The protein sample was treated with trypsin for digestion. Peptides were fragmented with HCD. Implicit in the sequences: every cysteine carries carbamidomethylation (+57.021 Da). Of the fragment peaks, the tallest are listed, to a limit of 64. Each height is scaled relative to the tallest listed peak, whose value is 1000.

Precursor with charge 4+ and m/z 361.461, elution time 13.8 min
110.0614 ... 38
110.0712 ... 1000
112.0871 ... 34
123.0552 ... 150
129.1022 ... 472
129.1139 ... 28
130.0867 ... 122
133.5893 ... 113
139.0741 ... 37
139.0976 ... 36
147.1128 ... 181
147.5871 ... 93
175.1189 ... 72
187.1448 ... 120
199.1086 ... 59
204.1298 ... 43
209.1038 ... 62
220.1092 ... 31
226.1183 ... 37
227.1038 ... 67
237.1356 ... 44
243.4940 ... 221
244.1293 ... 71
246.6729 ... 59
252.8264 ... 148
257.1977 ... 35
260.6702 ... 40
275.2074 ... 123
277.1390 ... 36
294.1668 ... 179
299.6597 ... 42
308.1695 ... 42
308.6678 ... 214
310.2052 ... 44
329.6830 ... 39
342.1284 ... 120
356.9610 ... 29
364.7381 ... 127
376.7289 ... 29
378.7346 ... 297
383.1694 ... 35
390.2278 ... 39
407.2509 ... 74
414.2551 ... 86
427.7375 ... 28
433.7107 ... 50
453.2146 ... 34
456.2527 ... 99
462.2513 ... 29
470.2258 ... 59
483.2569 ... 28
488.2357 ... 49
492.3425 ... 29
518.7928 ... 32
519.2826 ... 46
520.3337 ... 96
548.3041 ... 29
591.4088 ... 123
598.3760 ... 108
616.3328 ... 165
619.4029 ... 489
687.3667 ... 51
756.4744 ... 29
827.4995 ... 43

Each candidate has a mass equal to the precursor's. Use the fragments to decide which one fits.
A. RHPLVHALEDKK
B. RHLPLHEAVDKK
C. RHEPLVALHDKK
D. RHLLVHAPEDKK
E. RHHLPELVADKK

D (RHLLVHAPEDKK).

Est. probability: 99%
Fragment assignments: 110.07 -> immonium H; 619.40 -> b5; 129.10 -> y1-H2O; 378.73 -> b6^2; 308.67 -> y5^2; 147.11 -> y1; 294.17 -> b2; 616.33 -> y5; 252.83 -> b6^3; 275.21 -> y2; 591.41 -> a5; 130.09 -> y1-NH3; 342.13 -> int(PED); 520.33 -> b4; 147.59 -> b2^2; 414.26 -> b7^2; 407.25 -> b3; 244.13 -> int(DK); 227.10 -> int(PE); 209.10 -> int(HA); 199.11 -> int(PE-CO); 470.23 -> int(PEDK); 687.37 -> y6; 310.21 -> b5^2; 237.14 -> int(VH); 204.13 -> b3^2; 827.50 -> b7; 308.17 -> int(VHA); 299.66 -> y5-H2O^2; 260.67 -> b4^2; 139.07 -> b2-NH3^2; 277.14 -> b2-NH3; 257.20 -> y2-H2O; 112.09 -> immonium R-NH3; 518.79 -> y9^2; 356.96 -> precursor-H2O^4; 492.34 -> a4; 462.25 -> y8^2; 129.11 -> a1